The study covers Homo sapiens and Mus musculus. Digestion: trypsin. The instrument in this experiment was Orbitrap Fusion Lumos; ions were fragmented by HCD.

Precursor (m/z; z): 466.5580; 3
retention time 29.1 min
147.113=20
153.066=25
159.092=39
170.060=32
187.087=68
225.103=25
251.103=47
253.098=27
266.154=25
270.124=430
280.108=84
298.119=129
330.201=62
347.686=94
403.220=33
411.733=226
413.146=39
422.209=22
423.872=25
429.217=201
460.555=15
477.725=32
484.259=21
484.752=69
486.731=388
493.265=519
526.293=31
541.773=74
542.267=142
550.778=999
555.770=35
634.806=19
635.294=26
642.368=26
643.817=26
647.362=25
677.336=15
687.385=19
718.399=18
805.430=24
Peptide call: [Gln->pyro-Glu]-QWDYYARREK, probability 99%
Explained intensity: 71%; Cleavages seen: 6 of 9; Precursor neutral mass: 1396.652 Da; Order not shown by the fragments: A6-E9
Interpreted peaks: [(550.78, "y8 2+"), (493.27, "y7 2+"), (270.12, "a2"), (411.73, "y6 2+"), (542.27, "y8-NH3 2+"), (298.12, "b2"), (280.11, "b2-H2O"), (541.77, "y8-H2O 2+"), (484.75, "y7-NH3 2+"), (330.20, "y5 2+"), (413.15, "b3"), (159.09, "imm W"), (403.22, "y6-NH3 2+"), (643.82, "y9 2+"), (642.37, "y5-NH3"), (805.43, "y6-NH3"), (484.26, "y7-H2O 2+"), (147.11, "y1"), (460.56, "p-H2O 3+")]